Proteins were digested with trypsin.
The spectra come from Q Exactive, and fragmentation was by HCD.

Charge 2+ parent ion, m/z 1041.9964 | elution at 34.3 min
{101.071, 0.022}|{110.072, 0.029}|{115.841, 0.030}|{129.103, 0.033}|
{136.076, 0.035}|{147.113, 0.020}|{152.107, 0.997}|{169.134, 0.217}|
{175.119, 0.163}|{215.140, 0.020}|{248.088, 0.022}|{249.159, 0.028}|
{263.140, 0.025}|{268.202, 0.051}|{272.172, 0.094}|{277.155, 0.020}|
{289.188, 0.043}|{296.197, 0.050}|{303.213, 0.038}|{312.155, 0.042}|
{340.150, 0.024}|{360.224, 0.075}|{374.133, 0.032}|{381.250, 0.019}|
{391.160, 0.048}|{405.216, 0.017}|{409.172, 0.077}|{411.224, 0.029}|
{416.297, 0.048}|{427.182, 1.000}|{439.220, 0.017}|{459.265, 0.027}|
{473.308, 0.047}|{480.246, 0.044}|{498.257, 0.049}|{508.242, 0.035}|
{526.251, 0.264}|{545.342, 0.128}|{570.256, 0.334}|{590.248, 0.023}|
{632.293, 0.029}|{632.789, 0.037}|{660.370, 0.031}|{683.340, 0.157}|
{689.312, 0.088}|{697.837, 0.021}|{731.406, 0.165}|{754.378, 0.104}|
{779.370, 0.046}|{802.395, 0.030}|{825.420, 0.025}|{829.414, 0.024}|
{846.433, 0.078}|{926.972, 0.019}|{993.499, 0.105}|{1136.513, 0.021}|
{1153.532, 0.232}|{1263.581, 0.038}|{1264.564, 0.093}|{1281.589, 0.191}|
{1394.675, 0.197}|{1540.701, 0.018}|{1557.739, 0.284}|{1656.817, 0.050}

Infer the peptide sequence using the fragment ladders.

The precursor ion (m/z 1041.9964, charge 2+) has a neutral mass of 2081.978 Da.

Starting from water plus a proton (19.018), the y series reads from the C-terminus:
y1 175.119: +156.101 = R
y2 303.213: +128.094 = K
y3 416.297: +113.084 = L/I
y4 545.342: +129.045 = E
y5 660.370: +115.028 = D
y6 731.406: +71.036 = A
y7 846.433: +115.027 = D
y8 993.499: +147.066 = F
y9 1153.532: +160.033 = C(+57.02)
y10 1281.589: +128.057 = Q
y11 1394.675: +113.086 = L/I
y12 1557.739: +163.064 = Y
y13 1656.817: +99.078 = V
MH+ exceeds the last y ion by 426.17, corresponding to a gap, left open

b series, N-terminal end first, starting from the mass of a proton (1.007):
b 427.182: +426.175 = a gap, left open
b 526.251: +99.069 = V
b 689.312: +163.061 = Y
b 802.395: +113.083 = L/I

From these steps alone: (426.175 Da)VYLQC[+57.0215]FDADELKR. Each L may be isoleucine.

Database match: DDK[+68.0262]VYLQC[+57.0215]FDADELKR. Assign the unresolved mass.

- DDK[+68.0262]: calculated 426.175, observed 426.175
Calculated mass 2081.973 Da; observed 2081.978 Da.

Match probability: 99%
Fragment matches:
y1: 175.119
y2: 303.213
y3: 416.297
y4: 545.342
y5: 660.370
y6: 731.406
y7: 846.433
y8: 993.499
y9: 1153.532
y10: 1281.589
y11: 1394.675
y11^2: 697.837
y12: 1557.739
y12^2: 779.370
y13: 1656.817
y14^2: 926.972
b3: 427.182
b4: 526.251
b5: 689.312
b6: 802.395
y7-NH3: 829.414
y9-NH3: 1136.513
y10-H2O: 1263.581
y10-NH3: 1264.564
y10-H2O^2: 632.293
y10-NH3^2: 632.789
y12-NH3: 1540.701
b3-H2O: 409.172
b4-H2O: 508.242
a4: 498.257
internal YL-CO: 249.159
internal VY: 263.140
internal K[+68.0262]V-CO: 268.202
internal YL: 277.155
internal K[+68.0262]V: 296.197
internal DK[+68.0262]: 312.155
internal YLQ: 405.216
internal DK[+68.0262]V: 411.224
imm. Q: 101.071
imm. Y: 136.076